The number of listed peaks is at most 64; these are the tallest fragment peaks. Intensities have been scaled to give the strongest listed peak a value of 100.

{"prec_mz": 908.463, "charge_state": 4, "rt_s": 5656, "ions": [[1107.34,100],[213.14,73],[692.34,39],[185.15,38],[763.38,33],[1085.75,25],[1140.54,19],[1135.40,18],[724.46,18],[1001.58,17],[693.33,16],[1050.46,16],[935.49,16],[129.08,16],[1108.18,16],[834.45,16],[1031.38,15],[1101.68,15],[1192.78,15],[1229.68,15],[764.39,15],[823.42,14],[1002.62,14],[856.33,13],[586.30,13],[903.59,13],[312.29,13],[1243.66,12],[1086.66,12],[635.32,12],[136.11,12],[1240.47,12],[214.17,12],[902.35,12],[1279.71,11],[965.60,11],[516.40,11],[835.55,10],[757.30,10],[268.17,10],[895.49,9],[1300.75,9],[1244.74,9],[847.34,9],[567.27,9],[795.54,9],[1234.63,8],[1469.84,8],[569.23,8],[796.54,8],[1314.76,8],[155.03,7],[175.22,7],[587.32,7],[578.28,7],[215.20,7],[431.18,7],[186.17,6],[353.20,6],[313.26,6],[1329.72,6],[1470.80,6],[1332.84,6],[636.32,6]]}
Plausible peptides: {"LVVPGLLGSMALSN[Deamidated]HYRSEDLLDVDTAAGGFQQR": "very low", "LVVPGLLGSMALSNHYR[Deamidated]SEDLLDVDTAAGGFQQR": "very low", "LVVPGLLGSMALSNHYRSEDLLDVDTAAGGFQQR picked at isotope +1": "very low"}
Fragment matches, assuming the first: imm Y (136.11); y1 (175.22); a2 (185.15); b2 (213.14); b3 (312.29); y3 (431.18); y4 (578.28); y5 (635.32); y5 13C (636.32); y6 (692.34); y6 13C (693.33); y7 (763.38); y7 13C (764.39); y8 (834.45); y8 13C (835.55); y9 (935.49); y10 (1050.46); y31 3+ (1107.34); y32 3+ (1140.54); y22 2+ (1240.47); y24 2+ (1332.84)

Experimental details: The sample was prepared from Homo sapiens. Sample details: strain: HEK; material: cell lysate; extract: GFP-Trap immunoprecipitation, on-bead trypsin/LysC digest; time: 2 days after transfection. Peptides were generated by digestion with trypsin. Instrument: Orbitrap Fusion; fragmentation: HCD. The fragment scans are low resolution (about ±0.5 m/z).